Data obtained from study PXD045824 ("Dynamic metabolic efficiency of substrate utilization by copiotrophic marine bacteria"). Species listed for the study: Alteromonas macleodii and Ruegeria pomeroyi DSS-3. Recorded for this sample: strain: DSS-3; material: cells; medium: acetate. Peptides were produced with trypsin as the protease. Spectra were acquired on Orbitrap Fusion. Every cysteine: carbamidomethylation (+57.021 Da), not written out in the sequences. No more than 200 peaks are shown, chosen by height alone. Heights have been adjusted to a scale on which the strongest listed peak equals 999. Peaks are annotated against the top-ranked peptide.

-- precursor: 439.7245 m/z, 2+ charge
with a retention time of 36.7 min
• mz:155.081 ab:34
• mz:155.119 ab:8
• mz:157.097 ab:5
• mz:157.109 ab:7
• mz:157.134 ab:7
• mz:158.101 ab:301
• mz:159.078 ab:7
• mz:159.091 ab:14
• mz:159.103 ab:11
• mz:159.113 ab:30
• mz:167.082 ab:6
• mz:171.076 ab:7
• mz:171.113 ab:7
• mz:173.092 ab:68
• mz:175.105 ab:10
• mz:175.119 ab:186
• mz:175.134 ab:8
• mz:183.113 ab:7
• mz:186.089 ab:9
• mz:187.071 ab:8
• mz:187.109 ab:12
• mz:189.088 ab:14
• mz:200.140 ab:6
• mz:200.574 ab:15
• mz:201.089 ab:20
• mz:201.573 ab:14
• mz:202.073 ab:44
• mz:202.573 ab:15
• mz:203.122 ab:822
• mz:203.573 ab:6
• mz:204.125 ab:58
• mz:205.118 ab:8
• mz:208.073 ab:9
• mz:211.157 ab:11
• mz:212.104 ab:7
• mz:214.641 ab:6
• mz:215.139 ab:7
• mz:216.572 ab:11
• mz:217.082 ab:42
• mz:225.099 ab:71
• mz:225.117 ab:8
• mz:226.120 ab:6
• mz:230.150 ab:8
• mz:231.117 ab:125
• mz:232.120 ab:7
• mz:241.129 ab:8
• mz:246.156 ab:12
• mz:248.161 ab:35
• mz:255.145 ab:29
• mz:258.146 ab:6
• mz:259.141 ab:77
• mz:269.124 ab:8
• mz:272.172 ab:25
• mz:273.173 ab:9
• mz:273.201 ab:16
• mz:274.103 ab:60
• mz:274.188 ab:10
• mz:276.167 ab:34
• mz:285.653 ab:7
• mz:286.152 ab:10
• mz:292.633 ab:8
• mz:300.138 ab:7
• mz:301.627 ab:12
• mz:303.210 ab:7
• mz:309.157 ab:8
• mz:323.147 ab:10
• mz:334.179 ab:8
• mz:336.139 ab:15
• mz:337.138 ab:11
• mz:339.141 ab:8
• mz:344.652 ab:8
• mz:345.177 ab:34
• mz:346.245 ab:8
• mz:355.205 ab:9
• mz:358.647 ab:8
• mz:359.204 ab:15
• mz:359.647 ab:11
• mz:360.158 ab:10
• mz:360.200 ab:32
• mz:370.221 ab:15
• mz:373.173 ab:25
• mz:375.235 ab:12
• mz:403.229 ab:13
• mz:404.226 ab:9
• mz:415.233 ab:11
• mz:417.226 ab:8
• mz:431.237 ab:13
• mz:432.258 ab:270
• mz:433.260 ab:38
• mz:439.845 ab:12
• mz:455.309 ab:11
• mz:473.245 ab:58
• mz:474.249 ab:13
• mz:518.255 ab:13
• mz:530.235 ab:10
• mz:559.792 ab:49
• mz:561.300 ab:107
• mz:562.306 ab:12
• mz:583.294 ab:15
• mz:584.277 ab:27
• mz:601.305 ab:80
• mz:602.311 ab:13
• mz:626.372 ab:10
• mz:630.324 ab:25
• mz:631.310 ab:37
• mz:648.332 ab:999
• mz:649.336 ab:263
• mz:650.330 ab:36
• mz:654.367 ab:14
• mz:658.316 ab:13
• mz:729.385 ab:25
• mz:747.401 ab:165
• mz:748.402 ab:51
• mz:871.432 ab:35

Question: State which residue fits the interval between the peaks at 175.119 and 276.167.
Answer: The residue matching the gap of 101.048 is threonine (T), residue mass 101.048.

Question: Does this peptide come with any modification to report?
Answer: No, none.

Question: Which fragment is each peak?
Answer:
648.33  y6
203.12  a2
432.26  y4
649.34  y6+i
175.12  y1
747.40  y7
231.12  b2
561.30  y5
259.14  y2-NH3
274.10  int(SEG)
204.13  a2+i
748.40  y7+i
217.08  int(SE)
433.26  y4+i
631.31  y6-NH3
276.17  y2
159.11  int(VS-CO)
373.17  int(VSEG)
630.32  y6-H2O
729.39  y7-H2O
189.09  int(SE-CO)
375.24  y3
562.31  y5+i
187.11  int(VS)
415.23  y4-NH3
187.07  int(EG)
232.12  b2+i
157.11  y1-H2O
159.08  int(EG-CO)
300.14  b3-H2O
258.15  int(GVT)
157.10  int(GV)

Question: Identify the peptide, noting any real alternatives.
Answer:
* MVSEGVTR 99%
Probable second peptide in the scan: SHNSWTQNSPR/3 at m/z 438.54, with b2 225.10, y2 272.17, b3 339.14, y3 359.20, y4 473.25, y5 601.31